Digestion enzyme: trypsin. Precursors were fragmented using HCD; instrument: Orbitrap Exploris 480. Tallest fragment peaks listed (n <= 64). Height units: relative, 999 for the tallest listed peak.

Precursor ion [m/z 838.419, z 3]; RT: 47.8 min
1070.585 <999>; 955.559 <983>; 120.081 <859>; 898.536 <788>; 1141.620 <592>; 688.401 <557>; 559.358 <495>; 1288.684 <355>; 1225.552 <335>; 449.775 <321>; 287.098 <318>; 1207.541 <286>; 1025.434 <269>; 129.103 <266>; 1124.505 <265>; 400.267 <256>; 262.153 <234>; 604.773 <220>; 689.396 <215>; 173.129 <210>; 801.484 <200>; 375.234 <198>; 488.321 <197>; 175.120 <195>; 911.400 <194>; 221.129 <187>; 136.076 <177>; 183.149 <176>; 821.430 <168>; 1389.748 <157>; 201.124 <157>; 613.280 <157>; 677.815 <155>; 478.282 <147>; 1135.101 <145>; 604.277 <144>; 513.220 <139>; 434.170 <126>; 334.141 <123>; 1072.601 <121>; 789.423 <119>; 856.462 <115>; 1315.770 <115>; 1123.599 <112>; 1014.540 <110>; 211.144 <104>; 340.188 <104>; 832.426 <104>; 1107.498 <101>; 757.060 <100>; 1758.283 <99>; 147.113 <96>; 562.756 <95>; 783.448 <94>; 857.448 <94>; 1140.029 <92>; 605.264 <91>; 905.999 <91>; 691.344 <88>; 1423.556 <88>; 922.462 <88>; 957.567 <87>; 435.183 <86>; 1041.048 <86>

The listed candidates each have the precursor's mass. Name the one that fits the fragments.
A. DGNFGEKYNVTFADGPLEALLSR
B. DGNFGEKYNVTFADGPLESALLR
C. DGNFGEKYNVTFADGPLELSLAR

A, sequence DGNFGEKYNVTFADGPLEALLSR. Matched b and y ions: 24 for A, 21 for B and 21 for C.

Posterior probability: 0.99
Matched peaks: immonium F at 120.081 | immonium Y at 136.076 | int. VT-CO at 173.129 | y1 at 175.120 | int. PL-CO at 183.149 | int. VT at 201.124 | int. PL at 211.144 | y2 at 262.153 | b3 at 287.098 | int. FGE at 334.141 | int. PLE at 340.188 | y3 at 375.234 | b4 at 434.170 | y8++ at 449.775 | y9++ at 478.282 | y4 at 488.321 | b9++ at 513.220 | y5 at 559.358 | b10++ at 562.756 | b11-H2O++ at 604.277 | b11-NH3++ at 604.773 | b11++ at 613.280 | b12-H2O++ at 677.815 | y6 at 688.401 | y7 at 801.484 | precursor-H2O+++ at 832.426 | y8 at 898.536 | b8 at 911.400 | y9 at 955.559 | b9 at 1025.434 | y10 at 1070.585 | y11-H2O at 1123.599 | b10 at 1124.505 | y11 at 1141.620 | b11-H2O at 1207.541 | b11 at 1225.552 | y12 at 1288.684 | y13 at 1389.748